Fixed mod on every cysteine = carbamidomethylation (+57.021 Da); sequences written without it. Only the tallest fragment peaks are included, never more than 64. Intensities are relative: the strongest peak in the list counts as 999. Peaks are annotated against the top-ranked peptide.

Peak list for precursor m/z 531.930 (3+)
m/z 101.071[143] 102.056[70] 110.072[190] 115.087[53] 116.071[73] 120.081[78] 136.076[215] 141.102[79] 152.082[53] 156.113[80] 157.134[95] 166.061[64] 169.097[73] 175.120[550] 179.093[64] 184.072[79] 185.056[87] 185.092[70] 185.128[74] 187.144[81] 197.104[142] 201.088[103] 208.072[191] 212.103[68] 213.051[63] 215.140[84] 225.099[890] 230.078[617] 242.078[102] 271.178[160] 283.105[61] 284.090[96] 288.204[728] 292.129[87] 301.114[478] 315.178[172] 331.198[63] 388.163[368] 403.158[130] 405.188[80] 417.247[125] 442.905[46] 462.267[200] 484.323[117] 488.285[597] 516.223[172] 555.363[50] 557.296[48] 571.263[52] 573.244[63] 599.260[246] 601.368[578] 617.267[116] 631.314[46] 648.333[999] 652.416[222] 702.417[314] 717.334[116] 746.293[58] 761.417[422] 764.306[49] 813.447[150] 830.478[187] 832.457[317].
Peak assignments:
  175.120 y1+
  288.204 y2+
  417.247 y3+
  488.285 y4+
  601.368 y5+
  702.417 y6+
  830.478 y7+
  225.099 b2+
  388.163 b3+
  516.223 b4+
  617.267 b5+
  764.306 b6+
  271.178 y2-NH3+
  813.447 y7-NH3+
  599.260 b5-H2O+
  746.293 b6-H2O+
  197.104 a2+
  157.134 internal-LA-CO
  185.128 internal-LA
  187.144 internal-TL-CO
  201.088 internal-AE
  215.140 internal-TL
  292.129 internal-YQ
  101.071 immonium Q
  102.056 immonium E
  110.072 immonium H
  136.076 immonium Y
Proposed sequence: SHYQTM(+15.99)QTLAEIR
Probability correct: 0.99
Modified residues: oxidation on M6
Bonds covered: 11 of 12
Order taken from the database: S1-H2
Further peaks fit a co-eluting peptide: NDAIGESISR, charge 2, m/z 531.27; its peaks: b2+ 230.078, b3+ 301.114, y4+ 462.267, y6+ 648.333, y7+ 761.417, y8+ 832.457

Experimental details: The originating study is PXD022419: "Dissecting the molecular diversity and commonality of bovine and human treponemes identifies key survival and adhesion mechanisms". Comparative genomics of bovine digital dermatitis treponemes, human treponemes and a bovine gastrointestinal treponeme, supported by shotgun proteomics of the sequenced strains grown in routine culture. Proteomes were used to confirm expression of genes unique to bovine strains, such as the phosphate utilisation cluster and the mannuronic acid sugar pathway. Conditions of this sample: organism: Treponema sp. T19; material: cell pellet. Proteins were proteolysed with trypsin. The data come from Q Exactive.